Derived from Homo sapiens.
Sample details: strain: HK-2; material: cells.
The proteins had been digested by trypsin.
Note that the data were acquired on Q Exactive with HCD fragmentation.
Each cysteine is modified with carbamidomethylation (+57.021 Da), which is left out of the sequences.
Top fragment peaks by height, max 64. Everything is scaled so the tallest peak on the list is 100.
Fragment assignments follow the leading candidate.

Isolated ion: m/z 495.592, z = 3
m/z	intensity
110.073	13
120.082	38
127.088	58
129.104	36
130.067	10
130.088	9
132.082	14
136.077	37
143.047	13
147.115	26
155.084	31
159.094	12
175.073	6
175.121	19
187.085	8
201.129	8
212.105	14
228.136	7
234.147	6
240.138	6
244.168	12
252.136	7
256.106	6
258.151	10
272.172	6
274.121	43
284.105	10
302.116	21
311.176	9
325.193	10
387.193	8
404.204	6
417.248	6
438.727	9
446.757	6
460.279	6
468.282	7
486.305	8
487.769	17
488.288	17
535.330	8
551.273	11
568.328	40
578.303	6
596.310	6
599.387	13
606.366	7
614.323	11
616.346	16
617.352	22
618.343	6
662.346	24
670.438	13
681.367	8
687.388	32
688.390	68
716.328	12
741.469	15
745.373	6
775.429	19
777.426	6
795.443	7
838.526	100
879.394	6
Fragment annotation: immonium F = 120.08, immonium Y = 136.08, y1-18 = 129.10, y1 = 147.12, b6 = 716.33, y1-17 = 130.09, y4 = 535.33, y5 = 606.37, a2 = 175.07, b7 = 879.39
Interpretation: DSIRDEYAFLQK
Match probability: 75%